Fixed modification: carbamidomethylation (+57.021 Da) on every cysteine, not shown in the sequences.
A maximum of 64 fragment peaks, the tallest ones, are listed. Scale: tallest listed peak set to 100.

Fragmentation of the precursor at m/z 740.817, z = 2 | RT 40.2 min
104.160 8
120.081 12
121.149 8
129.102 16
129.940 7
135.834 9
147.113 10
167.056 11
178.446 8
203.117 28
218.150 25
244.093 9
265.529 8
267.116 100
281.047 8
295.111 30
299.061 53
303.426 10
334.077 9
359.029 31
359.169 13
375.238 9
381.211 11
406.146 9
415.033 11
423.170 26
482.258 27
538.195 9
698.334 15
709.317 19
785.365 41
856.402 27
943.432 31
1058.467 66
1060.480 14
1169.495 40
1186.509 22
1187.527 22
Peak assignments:
m/z 147.113: y1 +K
m/z 218.150: y2 +A
m/z 381.211: y3 +Y
m/z 482.258: y4 +T
m/z 698.334: y6 +SE
m/z 785.365: y7 +S
m/z 856.402: y8 +A
m/z 943.432: y9 +S
m/z 1058.467: y10 +D
m/z 1186.509: y11 +Q
m/z 295.111: b2 +M[Oxidation]F
m/z 423.170: b3 +Q
m/z 538.195: b4 +D
m/z 129.102: y1-H2O
m/z 1169.495: y11-NH3
m/z 359.169: b3-CH4SO
m/z 406.146: b3-NH3
m/z 267.116: a2
m/z 244.093: internal-QD
m/z 120.081: F immonium
Best hit: M[Oxidation]FQDSASSETYAK - 99%
Monoisotopic mass: 1479.6188 Da
Share of listed intensity explained: 66%
Bonds covered: 10 of 12
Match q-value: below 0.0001
Source protein: Glycerol kinase (glpK, A0ABM5LU50)
Residues: 321-333
Neutral mass: 1479.619 Da
Residues whose order the peaks leave open: M1-F2, S8-E9

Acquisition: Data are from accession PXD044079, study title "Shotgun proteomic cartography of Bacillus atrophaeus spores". The sample was sourced from Bacillus atrophaeus ATCC 9372. Sample details: strain: ATCC 9372; material: spores; extract: SDS-PAGE single band, trypsin digest. Proteins were cut into peptides with trypsin. MS/MS acquired on Q Exactive HF.